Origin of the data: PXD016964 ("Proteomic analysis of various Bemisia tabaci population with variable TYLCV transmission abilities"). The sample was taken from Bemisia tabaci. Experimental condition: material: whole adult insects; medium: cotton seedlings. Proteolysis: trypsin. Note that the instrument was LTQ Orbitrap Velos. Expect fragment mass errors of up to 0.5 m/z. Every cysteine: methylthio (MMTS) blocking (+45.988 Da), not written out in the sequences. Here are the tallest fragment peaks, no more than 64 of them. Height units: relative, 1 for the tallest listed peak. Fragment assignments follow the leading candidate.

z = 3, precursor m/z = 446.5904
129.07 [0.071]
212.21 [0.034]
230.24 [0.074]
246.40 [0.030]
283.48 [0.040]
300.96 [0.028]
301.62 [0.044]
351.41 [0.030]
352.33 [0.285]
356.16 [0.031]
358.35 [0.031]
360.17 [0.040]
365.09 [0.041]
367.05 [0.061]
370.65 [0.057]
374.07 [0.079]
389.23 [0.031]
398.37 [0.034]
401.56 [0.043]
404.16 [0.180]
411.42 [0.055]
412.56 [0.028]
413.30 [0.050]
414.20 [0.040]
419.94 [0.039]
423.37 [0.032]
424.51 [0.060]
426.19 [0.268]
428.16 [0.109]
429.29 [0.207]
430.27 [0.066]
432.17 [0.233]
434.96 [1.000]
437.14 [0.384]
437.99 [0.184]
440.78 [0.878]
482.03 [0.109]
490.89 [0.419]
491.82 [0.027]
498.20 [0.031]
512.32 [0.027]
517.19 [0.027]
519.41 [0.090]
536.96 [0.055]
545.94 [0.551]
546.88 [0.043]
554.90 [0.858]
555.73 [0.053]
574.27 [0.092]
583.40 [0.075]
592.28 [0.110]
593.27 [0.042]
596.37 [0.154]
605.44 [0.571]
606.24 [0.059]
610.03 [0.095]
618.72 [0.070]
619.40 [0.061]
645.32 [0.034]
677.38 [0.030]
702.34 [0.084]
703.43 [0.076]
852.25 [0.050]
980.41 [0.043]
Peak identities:
* 129.07 = y1-H2O
* 212.21 = b2-H2O
* 230.24 = b2
* 358.35 = b3
* 429.29 = y4
* 430.27 = y4 isotope
* 440.78 = precursor-H2O+++
* 482.03 = y9-H2O++
* 490.89 = y9++
* 512.32 = b5
* 519.41 = b9++
* 545.94 = y10-H2O++
* 554.90 = y10++
* 574.27 = y5-H2O
* 592.28 = y5
* 593.27 = y5 isotope
* 596.37 = b11++
* 610.03 = y11-H2O++
* 980.41 = y9
Leading candidate: TKKPGSFYKPGK 99%
Mods: none | Molecular formula: C63H100N16O16 | Precursor mass error: -0.7 ppm | Matched intensity: 45% | Backbone bonds with an ion: 7 of 11 | Species: Bemisia tabaci